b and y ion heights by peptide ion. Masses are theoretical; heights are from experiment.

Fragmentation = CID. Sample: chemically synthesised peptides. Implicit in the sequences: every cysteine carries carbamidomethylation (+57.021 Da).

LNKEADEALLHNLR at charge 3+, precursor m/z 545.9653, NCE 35
(175.119 4) "y1"
(201.627 2) "y3++"
(228.134 8) "b2"
(243.140 9) "b4++"
(270.156 25) "y4++"
(278.658 2) "b5++"
(288.203 4) "y2"
(326.698 11) "y5++"
(336.172 1) "b6++"
(356.229 4) "b3"
(383.240 10) "y6++"
(400.693 3) "b7++"
(402.246 23) "y3"
(418.759 22) "y7++"
(436.211 5) "b8++"
(483.280 35) "y8++"
(485.272 11) "b4"
(492.753 7) "b9++"
(539.305 56) "y4"
(540.793 3) "y9++"
(556.309 2) "b5"
(576.312 25) "y10++"
(617.825 5) "b11++"
(640.833 73) "y11++"
(652.389 32) "y5"
(671.336 15) "b6"
(674.846 2) "b12++"
(704.881 100) "y12++"
(731.388 4) "b13++"
(761.902 10) "y13++"
(765.473 13) "y6"
(800.378 5) "b7"
(836.510 4) "y7"
(871.416 11) "b8"
(965.553 2) "y8"
(984.500 11) "b9"
(1080.580 1) "y9"
(1097.584 4) "b10"

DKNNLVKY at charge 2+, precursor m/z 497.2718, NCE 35
(182.081 28) "y1"
(244.129 8) "b2"
(293.153 10) "b5++"
(310.176 71) "y2"
(342.687 9) "b6++"
(358.172 6) "b3"
(375.711 3) "y6++"
(406.735 15) "b7++"
(409.245 18) "y3"
(439.758 83) "y7++"
(472.215 5) "b4"
(522.329 6) "y4"
(585.299 12) "b5"
(636.372 10) "y5"
(684.367 100) "b6"
(750.414 44) "y6"
(812.462 35) "b7"

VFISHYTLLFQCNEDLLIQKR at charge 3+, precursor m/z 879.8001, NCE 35
(292.663 2) "b5++"
(303.214 4) "y2"
(329.224 2) "y5++"
(360.228 3) "b3"
(374.195 1) "b6++"
(385.766 17) "y6++"
(424.719 2) "b7++"
(431.272 23) "y3"
(443.279 4) "y7++"
(447.260 3) "b4"
(481.261 2) "b8++"
(507.801 4) "y8++"
(537.803 4) "b9++"
(544.357 26) "y4"
(564.822 6) "y9++"
(584.319 10) "b5"
(611.337 3) "b10++"
(644.838 10) "y10++"
(657.441 20) "y5"
(675.366 10) "b11++"
(708.867 15) "y11++"
(747.382 22) "b6"
(755.382 9) "b12++"
(770.525 34) "y6"
(782.401 48) "y12++"
(812.403 7) "b13++"
(838.943 25) "y13++"
(848.430 36) "b7"
(885.552 16) "y7"
(895.485 11) "y14++"
(934.438 6) "b15++"
(946.009 67) "y15++"
(961.514 24) "b8"
(990.980 8) "b16++"
(1014.594 12) "y8"
(1027.541 86) "y16++"
(1047.522 5) "b17++"
(1074.598 41) "b9"
(1096.070 68) "y17++"
(1104.064 6) "b18++"
(1128.637 20) "y9"
(1139.586 100) "y18++"
(1168.093 5) "b19++"
(1196.128 69) "y19++"
(1221.667 23) "b10"
(1232.141 2) "b20++"
(1269.662 4) "y20++"
(1288.668 19) "y10"
(1349.725 12) "b11"
(1416.726 7) "y11"
(1509.756 4) "b12"
(1563.795 3) "y12"
(1752.841 2) "b14"
(1867.868 6) "b15"

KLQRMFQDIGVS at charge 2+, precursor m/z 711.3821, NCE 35
(375.224 4) "y4"
(402.731 1) "b6++"
(466.760 3) "b7++"
(490.251 1) "y5"
(524.274 24) "b8++"
(526.346 3) "b4"
(580.816 42) "b9++"
(609.327 34) "b10++"
(618.309 2) "y6"
(647.335 4) "y11++"
(657.386 3) "b5"
(658.861 100) "b11++"
(804.455 6) "b6"
(932.513 11) "b7"
(1047.540 19) "b8"
(1160.625 3) "b9"
(1180.578 2) "y10"
(1217.646 2) "b10"
(1293.662 6) "y11"